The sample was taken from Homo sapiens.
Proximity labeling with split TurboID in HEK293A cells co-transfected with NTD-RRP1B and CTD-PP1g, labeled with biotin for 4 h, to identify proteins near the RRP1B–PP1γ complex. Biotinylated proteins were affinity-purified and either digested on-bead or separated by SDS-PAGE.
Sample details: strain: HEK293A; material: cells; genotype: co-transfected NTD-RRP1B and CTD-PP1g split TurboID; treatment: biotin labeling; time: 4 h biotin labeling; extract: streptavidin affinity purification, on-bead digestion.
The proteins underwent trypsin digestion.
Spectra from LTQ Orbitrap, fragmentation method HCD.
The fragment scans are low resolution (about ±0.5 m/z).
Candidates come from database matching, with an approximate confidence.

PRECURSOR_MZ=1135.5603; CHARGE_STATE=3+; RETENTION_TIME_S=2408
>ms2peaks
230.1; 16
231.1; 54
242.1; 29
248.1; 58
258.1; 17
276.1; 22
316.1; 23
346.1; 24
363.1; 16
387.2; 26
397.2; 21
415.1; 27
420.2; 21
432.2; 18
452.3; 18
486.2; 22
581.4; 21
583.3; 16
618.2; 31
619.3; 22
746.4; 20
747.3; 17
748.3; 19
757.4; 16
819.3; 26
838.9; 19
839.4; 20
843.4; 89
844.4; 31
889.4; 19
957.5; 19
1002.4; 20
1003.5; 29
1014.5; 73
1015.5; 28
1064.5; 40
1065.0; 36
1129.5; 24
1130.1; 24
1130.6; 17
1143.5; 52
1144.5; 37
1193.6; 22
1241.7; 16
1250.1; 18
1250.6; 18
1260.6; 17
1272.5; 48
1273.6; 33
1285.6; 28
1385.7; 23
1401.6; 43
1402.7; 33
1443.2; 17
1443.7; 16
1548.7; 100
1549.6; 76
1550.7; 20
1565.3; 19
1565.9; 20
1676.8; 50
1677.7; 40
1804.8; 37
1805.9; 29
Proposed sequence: QFSSADEAALKEPIIKKFEEEGNPYYSSAR - firm
Theoretical neutral mass: 3403.6572 Da; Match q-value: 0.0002; Protein: Methylcrotonoyl-CoA carboxylase beta chain, mitochondrial (MCCC2, Q9HCC0); Residues: 496-525; Neutral mass: 3403.659 Da
Identified fragments:
248.1	a2
258.1	b2-H2O
276.1	b2
316.1	y3-NH3
346.1	b3-NH3
363.1	b3
420.2	y4
432.2	b4-H2O
583.3	y5
618.2	b6-H2O
746.4	y6
748.3	b7-NH3
819.3	b8-NH3
839.4	y14++
843.4	y7
844.4	y7 13C
889.4	b9-H2O
957.5	y8
1002.4	b10-H2O or b18++
1003.5	b10-NH3
1014.5	y9
1015.5	y9 13C
1064.5	y18++
1143.5	y10
1144.5	y10 13C
1250.1	y21++
1260.6	b12-NH3
1272.5	y11
1273.6	y11 13C
1285.6	y22++
1401.6	y12
1402.7	y12 13C
1548.7	y13
1549.6	y13 13C
1565.3	y28++
1676.8	y14
1677.7	y14 13C
1804.8	y15
1805.9	y15 13C